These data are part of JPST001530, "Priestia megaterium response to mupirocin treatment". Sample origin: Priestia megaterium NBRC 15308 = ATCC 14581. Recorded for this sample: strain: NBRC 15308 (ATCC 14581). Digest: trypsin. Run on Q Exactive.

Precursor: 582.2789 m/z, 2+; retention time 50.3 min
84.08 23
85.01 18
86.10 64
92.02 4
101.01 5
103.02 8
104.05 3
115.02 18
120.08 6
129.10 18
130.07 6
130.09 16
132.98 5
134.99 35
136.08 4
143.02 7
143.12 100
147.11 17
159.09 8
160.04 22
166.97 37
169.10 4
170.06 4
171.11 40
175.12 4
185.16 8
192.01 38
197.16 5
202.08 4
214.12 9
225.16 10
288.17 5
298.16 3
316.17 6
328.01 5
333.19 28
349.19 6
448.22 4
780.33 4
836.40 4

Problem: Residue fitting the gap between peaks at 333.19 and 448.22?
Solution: The gap equals 115.03 and corresponds to aspartate (D), which has a residue mass of 115.03.

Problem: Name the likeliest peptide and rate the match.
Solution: GLVNSNMDWK, 99%

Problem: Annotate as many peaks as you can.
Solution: imm(K-NH3) 84.08, imm(L/I) 86.10, imm(M) 104.05, y1-H2O 129.10, y1-NH3 130.09, a2 143.12, y1 147.11, imm(W) 159.09, b2 171.11, internal NS 202.08, internal VN 214.12, y2-NH3 316.17, y2 333.19, y3 448.22, y6 780.33

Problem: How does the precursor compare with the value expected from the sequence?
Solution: Calculated m/z: 582.2793; error: -0.7 ppm.